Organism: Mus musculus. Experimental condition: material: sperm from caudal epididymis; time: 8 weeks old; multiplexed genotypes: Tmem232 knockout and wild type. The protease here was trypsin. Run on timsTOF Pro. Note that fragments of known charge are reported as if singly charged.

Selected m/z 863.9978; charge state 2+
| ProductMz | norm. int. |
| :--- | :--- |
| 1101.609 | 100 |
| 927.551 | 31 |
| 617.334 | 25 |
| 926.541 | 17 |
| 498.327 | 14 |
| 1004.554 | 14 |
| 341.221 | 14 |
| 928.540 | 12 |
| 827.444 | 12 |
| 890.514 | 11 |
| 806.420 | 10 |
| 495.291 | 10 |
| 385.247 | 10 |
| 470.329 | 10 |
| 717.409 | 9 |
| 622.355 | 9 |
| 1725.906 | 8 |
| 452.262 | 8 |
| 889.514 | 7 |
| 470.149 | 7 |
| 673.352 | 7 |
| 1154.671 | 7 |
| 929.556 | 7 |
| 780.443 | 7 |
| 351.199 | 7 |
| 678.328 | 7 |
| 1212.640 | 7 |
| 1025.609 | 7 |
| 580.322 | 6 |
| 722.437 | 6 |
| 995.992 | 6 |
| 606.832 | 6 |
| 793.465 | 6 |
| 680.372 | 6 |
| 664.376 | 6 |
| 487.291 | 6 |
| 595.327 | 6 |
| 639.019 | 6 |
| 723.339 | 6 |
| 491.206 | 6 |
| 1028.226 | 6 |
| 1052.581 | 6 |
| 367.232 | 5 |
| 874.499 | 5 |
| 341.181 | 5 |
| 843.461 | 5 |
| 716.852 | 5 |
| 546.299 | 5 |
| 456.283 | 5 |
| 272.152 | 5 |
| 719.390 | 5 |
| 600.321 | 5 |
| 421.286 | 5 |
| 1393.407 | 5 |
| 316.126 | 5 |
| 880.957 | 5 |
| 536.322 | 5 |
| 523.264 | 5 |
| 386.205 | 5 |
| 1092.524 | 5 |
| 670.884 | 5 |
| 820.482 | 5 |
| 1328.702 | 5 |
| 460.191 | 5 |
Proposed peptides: {"AVITLQPPWVSIFQK": 0.90}
Calculated monoisotopic mass: 1725.9818 Da; Mass error: -0.4 ppm; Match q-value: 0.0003; Taxon: Mus musculus; Neutral mass: 1725.981 Da; Order taken from the database: A1-T4, P8-V10, S11-K15
Marked peaks: 367.232 [b4-H2O] | 385.247 [b4] | 456.283 [int. ITLQ] | 470.329 [a5] | 498.327 [b5] | 622.355 [y5] | 680.372 [int. PPWVSI] | 1004.554 [y8] | 1101.609 [y9] | 1212.640 [y10-NH3]